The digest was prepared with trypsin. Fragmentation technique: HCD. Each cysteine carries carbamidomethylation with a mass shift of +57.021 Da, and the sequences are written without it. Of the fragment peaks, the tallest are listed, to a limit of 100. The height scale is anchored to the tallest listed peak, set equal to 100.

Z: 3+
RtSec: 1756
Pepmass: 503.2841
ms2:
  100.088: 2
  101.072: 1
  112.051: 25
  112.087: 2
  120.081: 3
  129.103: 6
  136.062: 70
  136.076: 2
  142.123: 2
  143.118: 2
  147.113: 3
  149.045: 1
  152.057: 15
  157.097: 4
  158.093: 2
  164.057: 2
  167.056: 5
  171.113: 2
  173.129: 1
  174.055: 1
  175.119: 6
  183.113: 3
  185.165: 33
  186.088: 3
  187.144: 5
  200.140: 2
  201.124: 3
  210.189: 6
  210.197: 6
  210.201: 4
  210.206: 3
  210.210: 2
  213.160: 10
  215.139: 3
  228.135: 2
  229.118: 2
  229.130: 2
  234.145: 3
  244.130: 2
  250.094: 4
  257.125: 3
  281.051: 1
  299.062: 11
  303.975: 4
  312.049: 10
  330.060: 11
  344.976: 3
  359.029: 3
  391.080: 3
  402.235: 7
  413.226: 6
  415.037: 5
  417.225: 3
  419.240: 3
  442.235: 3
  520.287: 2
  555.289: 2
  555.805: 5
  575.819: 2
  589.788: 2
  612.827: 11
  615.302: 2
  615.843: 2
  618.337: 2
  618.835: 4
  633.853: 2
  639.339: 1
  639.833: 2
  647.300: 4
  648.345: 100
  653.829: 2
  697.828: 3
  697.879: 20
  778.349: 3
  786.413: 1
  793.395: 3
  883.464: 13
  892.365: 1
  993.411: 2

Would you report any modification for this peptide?
No modification to report.

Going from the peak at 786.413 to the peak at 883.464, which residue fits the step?
The step is 97.051; proline (P) has residue mass 97.053 and matches it.

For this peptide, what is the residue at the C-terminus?
R, arginine.

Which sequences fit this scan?
IVANARPPGELQSR [0.99]

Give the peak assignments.
648.35 (y12++), 185.17 (a2), 697.88 (y13++), 883.46 (y8), 612.83 (y11++), 213.16 (b2), 413.23 (int. ANAR), 175.12 (y1), 555.81 (y10++), 186.09 (int. AN), 257.13 (int. ANA), 442.24 (y8++), 143.12 (int. VA-CO), 639.83 (y12-NH3++), 158.09 (y1-NH3), 171.11 (int. VA), 520.29 (y9++), 112.09 (imm R-NH3), 639.34 (y12-H2O++), 101.07 (imm Q), 786.41 (y7)

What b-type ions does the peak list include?
b2.

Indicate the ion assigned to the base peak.
Identity of m/z 648.345: y12++ - the last 12 residues (ANARPPGELQSR), charge 2+.

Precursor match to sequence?
Referenced to the computed m/z of 503.2828, the error is +2.5 ppm.